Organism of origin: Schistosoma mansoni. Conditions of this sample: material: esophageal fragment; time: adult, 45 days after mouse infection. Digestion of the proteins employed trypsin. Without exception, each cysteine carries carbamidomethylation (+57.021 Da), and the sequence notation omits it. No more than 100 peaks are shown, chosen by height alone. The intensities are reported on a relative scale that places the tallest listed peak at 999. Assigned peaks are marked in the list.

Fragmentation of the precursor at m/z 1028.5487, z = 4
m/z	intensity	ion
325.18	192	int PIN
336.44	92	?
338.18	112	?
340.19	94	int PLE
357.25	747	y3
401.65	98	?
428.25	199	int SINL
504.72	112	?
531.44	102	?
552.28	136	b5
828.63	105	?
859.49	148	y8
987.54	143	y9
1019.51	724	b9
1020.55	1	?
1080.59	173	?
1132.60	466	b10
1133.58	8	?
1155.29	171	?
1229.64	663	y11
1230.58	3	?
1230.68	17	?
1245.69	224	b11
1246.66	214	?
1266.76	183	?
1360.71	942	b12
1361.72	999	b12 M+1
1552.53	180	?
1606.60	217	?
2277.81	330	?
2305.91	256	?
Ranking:
1) (pyro)-QKPNTPLEQIIDPINSQSINLINQSINQQSNSTILPK (prob. 90%)
Modified residues: cyclisation to pyroglutamate on the N-terminus | Molecular formula: C178H296N50O61 | Monoisotopic mass: 4110.1597 Da | Mass error: +1.5 ppm | Matched intensity: 71% | Cleavages seen: 9 of 36 | Species: Schistosoma mansoni